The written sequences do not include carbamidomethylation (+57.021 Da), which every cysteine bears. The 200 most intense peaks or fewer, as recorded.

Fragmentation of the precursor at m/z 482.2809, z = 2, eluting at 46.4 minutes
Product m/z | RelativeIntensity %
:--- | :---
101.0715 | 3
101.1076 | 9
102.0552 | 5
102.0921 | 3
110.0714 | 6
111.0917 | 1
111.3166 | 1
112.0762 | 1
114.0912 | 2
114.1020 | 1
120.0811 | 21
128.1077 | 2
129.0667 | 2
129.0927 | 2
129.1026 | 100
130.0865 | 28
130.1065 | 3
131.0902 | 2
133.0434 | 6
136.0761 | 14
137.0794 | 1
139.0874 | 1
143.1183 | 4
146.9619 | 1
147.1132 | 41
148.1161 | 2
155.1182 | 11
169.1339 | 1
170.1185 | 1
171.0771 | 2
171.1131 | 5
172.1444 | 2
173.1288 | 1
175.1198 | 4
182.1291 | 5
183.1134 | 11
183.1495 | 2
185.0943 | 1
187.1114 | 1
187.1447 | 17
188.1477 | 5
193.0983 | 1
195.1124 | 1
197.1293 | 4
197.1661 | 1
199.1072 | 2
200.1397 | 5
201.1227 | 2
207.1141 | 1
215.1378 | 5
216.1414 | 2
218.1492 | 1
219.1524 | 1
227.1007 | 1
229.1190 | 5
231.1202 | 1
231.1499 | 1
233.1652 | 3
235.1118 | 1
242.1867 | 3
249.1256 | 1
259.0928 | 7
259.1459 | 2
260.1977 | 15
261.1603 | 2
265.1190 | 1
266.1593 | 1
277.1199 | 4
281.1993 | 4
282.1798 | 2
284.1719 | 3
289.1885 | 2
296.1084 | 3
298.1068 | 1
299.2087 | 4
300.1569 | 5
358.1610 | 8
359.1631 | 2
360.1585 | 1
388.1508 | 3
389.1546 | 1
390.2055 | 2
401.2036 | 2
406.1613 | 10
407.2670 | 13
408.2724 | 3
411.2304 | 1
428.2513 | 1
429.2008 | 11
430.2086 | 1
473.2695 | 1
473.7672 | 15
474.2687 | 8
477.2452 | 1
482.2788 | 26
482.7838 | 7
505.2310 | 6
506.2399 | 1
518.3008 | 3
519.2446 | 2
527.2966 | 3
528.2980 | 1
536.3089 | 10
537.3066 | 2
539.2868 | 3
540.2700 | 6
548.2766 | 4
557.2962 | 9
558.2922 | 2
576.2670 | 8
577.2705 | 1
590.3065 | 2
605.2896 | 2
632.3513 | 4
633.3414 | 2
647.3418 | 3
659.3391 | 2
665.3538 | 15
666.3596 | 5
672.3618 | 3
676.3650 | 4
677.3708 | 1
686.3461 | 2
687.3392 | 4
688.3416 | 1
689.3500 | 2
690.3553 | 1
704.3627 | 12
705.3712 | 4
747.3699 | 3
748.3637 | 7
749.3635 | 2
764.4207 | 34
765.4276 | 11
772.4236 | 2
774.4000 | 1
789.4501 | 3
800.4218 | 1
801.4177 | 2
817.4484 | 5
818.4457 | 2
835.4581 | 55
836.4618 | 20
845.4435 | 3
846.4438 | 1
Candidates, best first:
- KAVEEFLK 0.99
Modifications: none
Molecular formula: C45H74N10O13
Calculated mass: 962.5437 Da
Precursor mass error: +3.7 ppm
Matched intensity: 76%
Backbone bonds with an ion: 7 of 7
Fragment assignments:
101.1076	a1
102.0552	immonium E
120.0811	immonium F
129.1026	y1-H2O
130.0865	y1-NH3
130.1065	y1-H2O isotope
131.0902	y1-NH3 isotope
143.1183	int AV-CO
147.1132	y1
148.1161	y1 isotope
171.1131	int AV
172.1444	a2
182.1291	b2-H2O
183.1134	b2-NH3
200.1397	b2
201.1227	int VE-CO
229.1190	int VE
233.1652	int FL-CO
242.1867	y2-H2O
249.1256	int EF-CO
259.0928	int EE
260.1977	y2
261.1603	int FL
277.1199	int EF
281.1993	b3-H2O
282.1798	b3-NH3
299.2087	b3
300.1569	int AVE
358.1610	int VEE
359.1631	int VEE isotope
388.1508	int EEF-H2O
389.1546	int EEF-H2O isotope
390.2055	int EFL
406.1613	int EEF
407.2670	y3
408.2724	y3 isotope
428.2513	b4
429.2008	int AVEE
473.7672	precursor-NH3++
474.2687	precursor-NH3++ isotope
482.2788	precursor++
482.7838	precursor++ isotope
505.2310	int VEEF
518.3008	y4-H2O
519.2446	int EEFL
536.3089	y4
539.2868	b5-H2O
540.2700	b5-NH3
557.2962	b5
647.3418	y5-H2O
665.3538	y5
666.3596	y5 isotope
676.3650	a6
677.3708	a6 isotope
686.3461	b6-H2O
687.3392	b6-NH3
688.3416	b6-NH3 isotope
704.3627	b6
705.3712	b6 isotope
764.4207	y6
765.4276	y6 isotope
789.4501	a7
800.4218	b7-NH3
817.4484	b7
818.4457	b7 isotope
835.4581	y7
836.4618	y7 isotope

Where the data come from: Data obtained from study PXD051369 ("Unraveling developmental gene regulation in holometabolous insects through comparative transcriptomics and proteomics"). The sample was sourced from Bombyx mori. Digest: trypsin. Instrument: Orbitrap Exploris 480; fragmentation: HCD.